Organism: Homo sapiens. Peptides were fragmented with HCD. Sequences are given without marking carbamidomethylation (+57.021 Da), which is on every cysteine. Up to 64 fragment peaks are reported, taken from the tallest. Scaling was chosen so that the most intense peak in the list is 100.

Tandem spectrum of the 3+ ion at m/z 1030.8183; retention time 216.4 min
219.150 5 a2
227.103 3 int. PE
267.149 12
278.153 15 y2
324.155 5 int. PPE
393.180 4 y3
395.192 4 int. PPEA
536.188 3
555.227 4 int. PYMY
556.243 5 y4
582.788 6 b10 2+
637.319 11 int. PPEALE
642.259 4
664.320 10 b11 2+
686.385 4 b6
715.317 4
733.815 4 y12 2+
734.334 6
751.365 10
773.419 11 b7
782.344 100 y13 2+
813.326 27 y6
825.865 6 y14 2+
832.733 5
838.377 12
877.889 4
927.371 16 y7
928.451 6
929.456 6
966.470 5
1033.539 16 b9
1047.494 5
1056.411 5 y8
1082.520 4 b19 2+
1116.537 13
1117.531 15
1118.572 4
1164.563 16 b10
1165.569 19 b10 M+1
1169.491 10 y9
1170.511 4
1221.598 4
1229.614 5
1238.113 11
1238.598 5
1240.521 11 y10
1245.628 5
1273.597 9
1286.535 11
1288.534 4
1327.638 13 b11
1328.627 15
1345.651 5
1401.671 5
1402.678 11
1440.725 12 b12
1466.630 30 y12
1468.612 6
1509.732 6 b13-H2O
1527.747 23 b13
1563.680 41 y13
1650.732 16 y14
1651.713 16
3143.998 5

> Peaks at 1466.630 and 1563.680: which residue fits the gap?
The gap equals 97.050 and corresponds to proline (P), which has a residue mass of 97.053.

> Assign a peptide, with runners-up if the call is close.
FVDKPVSPYMYISPPEALENPCYDMK, 99%